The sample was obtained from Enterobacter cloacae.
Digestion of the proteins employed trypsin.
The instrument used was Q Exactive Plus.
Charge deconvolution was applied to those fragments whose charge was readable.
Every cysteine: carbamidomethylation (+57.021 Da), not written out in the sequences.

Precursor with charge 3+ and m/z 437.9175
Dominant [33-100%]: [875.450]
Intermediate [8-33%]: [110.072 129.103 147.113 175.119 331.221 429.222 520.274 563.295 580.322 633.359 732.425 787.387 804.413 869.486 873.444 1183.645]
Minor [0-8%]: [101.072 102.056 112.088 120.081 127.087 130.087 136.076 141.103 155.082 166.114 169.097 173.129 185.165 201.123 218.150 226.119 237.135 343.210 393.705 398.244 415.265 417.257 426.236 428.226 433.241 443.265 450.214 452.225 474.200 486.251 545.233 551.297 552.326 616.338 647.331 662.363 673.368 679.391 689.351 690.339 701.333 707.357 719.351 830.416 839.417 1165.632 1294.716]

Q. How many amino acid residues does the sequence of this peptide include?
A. Number of residues: 13.

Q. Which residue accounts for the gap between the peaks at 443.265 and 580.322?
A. The two peaks differ by 137.057; this matches histidine (H), residue mass 137.059.

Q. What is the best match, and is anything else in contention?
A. KGSGIHVISSQAK (99%)

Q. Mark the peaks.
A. Q immonium (101.072), H immonium (110.072), y1-H2O (129.103), y1-NH3 (130.087), y1 (147.113), b2-NH3 (169.097), y2-NH3 (201.123), y2 (218.150), a5 (415.265), b5-NH3 (426.236), y4 (433.241), b5 (443.265), y5 (520.274), a6 (552.326), b6-NH3 (563.295), b6 (580.322), y6-NH3 (616.338), y6 (633.359), b7-NH3 (662.363), b7 (679.391), y7 (732.425), y8 (869.486), b12 (1165.632), y12 (1183.645)

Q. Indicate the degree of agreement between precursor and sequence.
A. The mass error is 0.0 ppm, as the calculated m/z is 437.9175.